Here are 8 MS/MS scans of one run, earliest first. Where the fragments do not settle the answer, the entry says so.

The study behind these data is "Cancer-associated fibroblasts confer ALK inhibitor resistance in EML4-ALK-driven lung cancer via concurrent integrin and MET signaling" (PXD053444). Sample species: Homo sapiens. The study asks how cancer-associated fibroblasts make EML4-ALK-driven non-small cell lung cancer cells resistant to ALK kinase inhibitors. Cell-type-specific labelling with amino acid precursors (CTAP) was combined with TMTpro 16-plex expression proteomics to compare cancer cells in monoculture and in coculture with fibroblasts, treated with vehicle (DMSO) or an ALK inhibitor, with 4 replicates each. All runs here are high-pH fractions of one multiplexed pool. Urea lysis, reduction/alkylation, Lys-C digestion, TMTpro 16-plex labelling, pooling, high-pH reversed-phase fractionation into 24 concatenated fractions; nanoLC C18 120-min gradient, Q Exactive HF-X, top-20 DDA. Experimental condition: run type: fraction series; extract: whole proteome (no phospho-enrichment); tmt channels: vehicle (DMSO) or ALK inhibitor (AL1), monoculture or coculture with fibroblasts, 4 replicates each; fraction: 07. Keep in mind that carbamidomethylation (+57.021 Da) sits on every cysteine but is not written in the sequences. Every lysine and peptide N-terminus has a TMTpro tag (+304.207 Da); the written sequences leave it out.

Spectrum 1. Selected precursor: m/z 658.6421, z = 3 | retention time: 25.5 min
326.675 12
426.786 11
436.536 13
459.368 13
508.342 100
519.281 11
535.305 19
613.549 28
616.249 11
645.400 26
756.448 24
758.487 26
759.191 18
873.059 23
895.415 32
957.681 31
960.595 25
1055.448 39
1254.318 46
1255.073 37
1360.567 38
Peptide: TECEACNCHGK (0.90)
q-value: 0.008; From protein: Laminin subunit alpha-2 (LAMA2, P24043); Measured neutral mass: 1972.904 Da; Stretches of unproven order: T1-E2, C3-A5, N7-C8, G10-K11
Ion assignments:
326.675 12 n/a
426.786 11 n/a
436.536 13 n/a
459.368 13 n/a
508.342 100 y2
519.281 11 n/a
535.305 19 b2
613.549 28 n/a
616.249 11 n/a
645.400 26 y3
756.448 24 n/a
758.487 26 n/a
759.191 18 n/a
873.059 23 n/a
895.415 32 b5
957.681 31 n/a
960.595 25 n/a
1055.448 39 b6
1254.318 46 n/a
1255.073 37 n/a
1360.567 38 n/a

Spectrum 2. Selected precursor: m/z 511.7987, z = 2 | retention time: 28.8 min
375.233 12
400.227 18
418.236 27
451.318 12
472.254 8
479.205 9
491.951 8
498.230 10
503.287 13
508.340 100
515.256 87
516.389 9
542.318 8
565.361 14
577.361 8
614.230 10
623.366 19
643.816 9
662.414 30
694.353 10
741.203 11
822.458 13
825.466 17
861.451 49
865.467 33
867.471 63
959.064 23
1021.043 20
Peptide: not identified
Measured neutral mass: 1021.583 Da

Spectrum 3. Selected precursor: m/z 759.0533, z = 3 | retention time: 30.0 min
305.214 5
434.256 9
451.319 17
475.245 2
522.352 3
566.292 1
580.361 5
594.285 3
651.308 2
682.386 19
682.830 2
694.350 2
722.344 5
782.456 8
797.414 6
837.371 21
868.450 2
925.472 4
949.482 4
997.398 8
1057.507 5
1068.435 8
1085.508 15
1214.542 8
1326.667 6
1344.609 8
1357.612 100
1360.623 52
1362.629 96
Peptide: RMQNDTAENETTEK (0.90)
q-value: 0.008; From protein: Caldesmon (CALD1, Q05682); Measured neutral mass: 2274.138 Da; Stretches of unproven order: R1-D5, T6-N9
Ion assignments:
305.214 5 whole tag
434.256 9 n/a
451.319 17 y1
475.245 2 b5^2+
522.352 3 n/a
566.292 1 n/a
580.361 5 y2
594.285 3 n/a
651.308 2 n/a
682.386 19 n/a
682.830 2 b9^2+
694.350 2 n/a
722.344 5 n/a
782.456 8 y4
797.414 6 n/a
837.371 21 n/a
868.450 2 n/a
925.472 4 n/a
949.482 4 b5
997.398 8 n/a
1057.507 5 n/a
1068.435 8 n/a
1085.508 15 n/a
1214.542 8 n/a
1326.667 6 y9
1344.609 8 n/a
1357.612 100 n/a
1360.623 52 n/a
1362.629 96 n/a

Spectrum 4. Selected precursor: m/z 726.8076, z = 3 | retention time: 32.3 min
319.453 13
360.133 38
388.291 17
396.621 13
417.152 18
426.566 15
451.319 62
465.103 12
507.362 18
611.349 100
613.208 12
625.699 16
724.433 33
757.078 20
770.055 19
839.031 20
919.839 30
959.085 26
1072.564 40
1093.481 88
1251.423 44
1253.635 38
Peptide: no reliable match
Measured neutral mass: 2177.401 Da

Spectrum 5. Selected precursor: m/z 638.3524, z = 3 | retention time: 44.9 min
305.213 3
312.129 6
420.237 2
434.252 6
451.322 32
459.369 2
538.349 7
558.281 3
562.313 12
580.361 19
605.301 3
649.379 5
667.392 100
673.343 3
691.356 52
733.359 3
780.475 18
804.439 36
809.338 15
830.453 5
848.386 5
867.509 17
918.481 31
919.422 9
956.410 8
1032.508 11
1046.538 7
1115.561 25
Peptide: EQELNQSISEK (0.99)
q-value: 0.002; From protein: Thyroid receptor-interacting protein 11 (TRIP11, Q15643); Measured neutral mass: 1912.035 Da; Stretches of unproven order: none
Ion assignments:
305.213 3 whole tag
312.129 6 n/a
420.237 2 n/a
434.252 6 b1
451.322 32 y1
459.369 2 n/a
538.349 7 n/a
558.281 3 n/a
562.313 12 b2
580.361 19 y2
605.301 3 n/a
649.379 5 y3-18
667.392 100 y3
673.343 3 b3-18
691.356 52 b3
733.359 3 n/a
780.475 18 y4
804.439 36 b4
809.338 15 n/a
830.453 5 n/a
848.386 5 n/a
867.509 17 y5
918.481 31 b5
919.422 9 n/a
956.410 8 n/a
1032.508 11 n/a
1046.538 7 b6
1115.561 25 b7-18

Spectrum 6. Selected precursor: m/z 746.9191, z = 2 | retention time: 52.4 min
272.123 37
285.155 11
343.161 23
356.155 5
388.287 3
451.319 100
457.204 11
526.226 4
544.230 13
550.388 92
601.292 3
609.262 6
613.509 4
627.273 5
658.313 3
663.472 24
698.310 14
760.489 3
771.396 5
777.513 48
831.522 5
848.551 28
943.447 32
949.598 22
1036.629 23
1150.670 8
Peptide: unidentified
Measured neutral mass: 1491.824 Da

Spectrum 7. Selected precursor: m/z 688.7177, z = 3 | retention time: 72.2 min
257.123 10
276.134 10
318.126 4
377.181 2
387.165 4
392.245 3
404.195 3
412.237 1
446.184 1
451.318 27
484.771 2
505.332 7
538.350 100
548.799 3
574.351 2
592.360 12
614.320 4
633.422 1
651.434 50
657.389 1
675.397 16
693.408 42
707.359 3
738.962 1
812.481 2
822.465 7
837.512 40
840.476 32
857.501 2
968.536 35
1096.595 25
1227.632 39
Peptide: no confident match
Measured neutral mass: 2063.131 Da

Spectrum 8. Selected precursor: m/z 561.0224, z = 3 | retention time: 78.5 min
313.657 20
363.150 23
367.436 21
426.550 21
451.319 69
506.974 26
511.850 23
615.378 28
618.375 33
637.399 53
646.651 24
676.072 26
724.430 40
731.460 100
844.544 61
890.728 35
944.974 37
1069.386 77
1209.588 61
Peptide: EALLLLSWK (0.95)
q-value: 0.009; From protein: Dipeptidyl peptidase 9 (DPP9, Q86TI2); Measured neutral mass: 1680.045 Da; Stretches of unproven order: E1-L3
Ion assignments:
313.657 20 n/a
363.150 23 n/a
367.436 21 n/a
426.550 21 n/a
451.319 69 y1
506.974 26 n/a
511.850 23 n/a
615.378 28 n/a
618.375 33 b3
637.399 53 y2
646.651 24 n/a
676.072 26 n/a
724.430 40 y3
731.460 100 b4
844.544 61 b5
890.728 35 n/a
944.974 37 n/a
1069.386 77 n/a
1209.588 61 n/a